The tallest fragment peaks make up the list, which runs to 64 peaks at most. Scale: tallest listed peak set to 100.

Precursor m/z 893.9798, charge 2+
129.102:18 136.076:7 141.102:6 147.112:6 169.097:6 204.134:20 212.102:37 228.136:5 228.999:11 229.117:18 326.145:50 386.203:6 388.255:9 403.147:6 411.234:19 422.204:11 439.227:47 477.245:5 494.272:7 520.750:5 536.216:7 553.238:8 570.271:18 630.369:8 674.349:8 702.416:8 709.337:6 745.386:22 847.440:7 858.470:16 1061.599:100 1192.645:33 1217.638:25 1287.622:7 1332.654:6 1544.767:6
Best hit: GVPNNLMPYVSQVAIGK (probable, 90%)
Mods: none
Molecular formula: C80H131N21O23S
Precursor mass error: +0.2 ppm
Bonds covered: 6 of 16
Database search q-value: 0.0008
Source protein: UDP-glucose 4-epimerase (gale-1, Q564Q1)
Position in protein: 204-220
Taxon: Caenorhabditis elegans
Neutral mass: 1785.945 Da
Fragment annotation:
- 147.112: y1+
- 204.134: y2+
- 388.255: y4+
- 702.416: y7+
- 1061.599: y10+
- 1192.645: y11+
- 709.337: b7-NH3+
- 129.102: a2+
- 326.145: int PNN
- 386.203: int SQVA
- 439.227: int PNNL
- 570.271: int PNNLM
- 674.349: int PYVSQV
- 136.076: imm Y

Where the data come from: The biological material was derived from Caenorhabditis elegans. Peptides were generated by digestion with trypsin. Acquired on Q Exactive HF with HCD.